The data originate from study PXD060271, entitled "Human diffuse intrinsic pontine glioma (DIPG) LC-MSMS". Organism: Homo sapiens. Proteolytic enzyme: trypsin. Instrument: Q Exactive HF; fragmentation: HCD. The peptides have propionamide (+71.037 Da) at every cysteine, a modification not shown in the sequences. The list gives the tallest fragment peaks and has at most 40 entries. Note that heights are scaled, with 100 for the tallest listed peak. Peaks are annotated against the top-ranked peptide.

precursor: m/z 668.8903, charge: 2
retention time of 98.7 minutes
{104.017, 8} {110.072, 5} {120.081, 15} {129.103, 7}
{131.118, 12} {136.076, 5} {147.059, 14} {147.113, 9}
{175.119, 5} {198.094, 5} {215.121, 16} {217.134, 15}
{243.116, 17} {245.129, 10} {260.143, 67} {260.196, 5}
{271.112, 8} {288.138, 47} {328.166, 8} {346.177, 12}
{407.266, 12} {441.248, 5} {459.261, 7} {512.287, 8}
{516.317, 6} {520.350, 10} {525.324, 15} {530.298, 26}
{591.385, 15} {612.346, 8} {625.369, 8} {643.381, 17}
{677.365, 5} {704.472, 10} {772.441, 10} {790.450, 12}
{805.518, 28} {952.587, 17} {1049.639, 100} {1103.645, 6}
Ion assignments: 147.113 (y(1) +K), 260.196 (y(2) +L), 407.266 (y(3) +F), 520.350 (y(4) +I), 591.385 (y(5) +A), 704.472 (y(6) +I), 805.518 (y(7) +T), 952.587 (y(8) +F), 1049.639 (y(9) +P), 525.324 (y(9) 2+), 612.346 (y(10) 2+ +C), 288.138 (b(2) +IC), 129.103 (y(1)-H2O), 516.317 (y(9)-H2O 2+), 260.143 (a(2)), 217.134 (internal-PF-CO), 245.129 (internal-PF), 328.166 (internal-PFT-H2O), 346.177 (internal-PFT), 459.261 (internal-PFTI), 530.298 (internal-PFTIA), 643.381 (internal-PFTIAI), 120.081 (imm. F)
Possible identities:
- ICPFTIAIFLK (firm)
Elemental formula: C66H105N13O14S; Calculated mass: 1335.7625 Da; Intensity explained: 76%; Bond coverage: 10 of 10; Protein: Importin-9 (IPO9, Q96P70); Species: Homo sapiens